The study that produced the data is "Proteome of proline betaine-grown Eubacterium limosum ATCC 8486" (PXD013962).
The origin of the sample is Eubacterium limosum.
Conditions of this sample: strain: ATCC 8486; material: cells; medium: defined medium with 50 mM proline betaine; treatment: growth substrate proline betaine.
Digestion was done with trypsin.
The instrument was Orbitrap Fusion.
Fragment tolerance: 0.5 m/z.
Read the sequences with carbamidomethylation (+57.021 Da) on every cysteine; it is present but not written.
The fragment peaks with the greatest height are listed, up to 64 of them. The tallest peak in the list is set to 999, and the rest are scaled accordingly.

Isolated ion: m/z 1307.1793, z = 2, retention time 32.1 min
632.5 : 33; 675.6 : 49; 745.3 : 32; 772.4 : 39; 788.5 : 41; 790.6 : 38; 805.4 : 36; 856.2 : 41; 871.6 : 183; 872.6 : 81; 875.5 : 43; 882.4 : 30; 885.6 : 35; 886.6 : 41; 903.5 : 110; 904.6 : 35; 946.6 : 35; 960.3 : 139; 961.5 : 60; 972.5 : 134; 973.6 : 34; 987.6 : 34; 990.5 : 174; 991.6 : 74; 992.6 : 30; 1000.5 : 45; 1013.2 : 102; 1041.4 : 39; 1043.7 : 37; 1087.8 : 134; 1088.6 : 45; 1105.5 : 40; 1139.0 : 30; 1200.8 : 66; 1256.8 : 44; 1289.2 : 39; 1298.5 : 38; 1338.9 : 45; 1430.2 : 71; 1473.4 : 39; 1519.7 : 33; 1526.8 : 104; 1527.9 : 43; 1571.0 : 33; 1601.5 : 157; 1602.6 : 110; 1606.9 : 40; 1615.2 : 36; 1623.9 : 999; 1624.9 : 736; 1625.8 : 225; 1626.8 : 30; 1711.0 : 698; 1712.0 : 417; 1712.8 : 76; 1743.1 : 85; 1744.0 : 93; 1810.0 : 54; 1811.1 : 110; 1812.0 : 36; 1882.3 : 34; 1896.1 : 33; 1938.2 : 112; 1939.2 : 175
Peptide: YGAISAIGAVSPPGGDISEPVSQATLR - near certain, 99%
Modifications: none
Elemental formula: C114H185N31O39
Theoretical neutral mass: 2612.3446 Da
Bond coverage: 9 of 26
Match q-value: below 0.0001
Assigned peaks: 675.6 = y6+, 871.6 = y8+, 1000.5 = y9+, 1200.8 = y11+, 1623.9 = y16+, 1711.0 = y17+, 856.2 = y17++, 1810.0 = y18+, 1938.2 = y20+, 1105.5 = y23++, 903.5 = b10+, 990.5 = b11+, 1743.1 = b19+, 1939.2 = b21+, 1606.9 = y16-NH3+, 885.6 = b10-H2O+, 972.5 = b11-H2O+, 875.5 = a10+, 1087.8 = y10+ or b12+, 1526.8 = y15+ or b17+, 872.6 = y8+ iso1, 904.6 = b10+ iso1, 973.6 = b11-H2O+ iso1, 991.6 = b11+ iso1, 1624.9 = y16+ iso1, 1712.0 = y17+ iso1, 1744.0 = b19+ iso1